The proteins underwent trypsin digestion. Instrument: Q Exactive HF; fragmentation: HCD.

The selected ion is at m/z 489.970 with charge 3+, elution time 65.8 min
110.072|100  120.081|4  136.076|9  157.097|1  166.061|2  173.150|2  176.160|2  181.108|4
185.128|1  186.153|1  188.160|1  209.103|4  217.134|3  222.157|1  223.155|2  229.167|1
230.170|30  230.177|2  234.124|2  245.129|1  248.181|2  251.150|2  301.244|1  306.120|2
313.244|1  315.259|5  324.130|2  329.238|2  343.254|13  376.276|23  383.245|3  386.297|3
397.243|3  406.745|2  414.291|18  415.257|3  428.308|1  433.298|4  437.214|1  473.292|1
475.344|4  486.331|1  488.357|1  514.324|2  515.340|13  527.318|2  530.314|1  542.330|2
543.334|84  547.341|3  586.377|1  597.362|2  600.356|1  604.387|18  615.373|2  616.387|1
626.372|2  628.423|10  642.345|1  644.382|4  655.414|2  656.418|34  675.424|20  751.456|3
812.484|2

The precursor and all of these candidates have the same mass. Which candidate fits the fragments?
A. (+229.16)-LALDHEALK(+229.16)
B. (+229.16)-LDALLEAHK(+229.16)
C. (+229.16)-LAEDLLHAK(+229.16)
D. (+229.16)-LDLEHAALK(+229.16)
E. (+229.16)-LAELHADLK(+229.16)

Candidate E.

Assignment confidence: 99%
Labelled peaks: 110.072 immonium H; 181.108 internal-HA-CO; 209.103 internal-HA; 223.155 internal-LH-CO; 230.170 intact tag; 251.150 internal-LH; 315.259 a(1); 324.130 internal-HAD; 343.254 b(1); 376.276 y(1); 386.297 a(2); 397.243 b(5)^2+; 406.745 y(5)^2+; 414.291 b(2); 437.214 internal-LHAD; 515.340 a(3); 543.334 b(3); 586.377 y(3)-H2O; 604.387 y(3); 628.423 a(4); 656.418 b(4); 675.424 y(4); 812.484 y(5)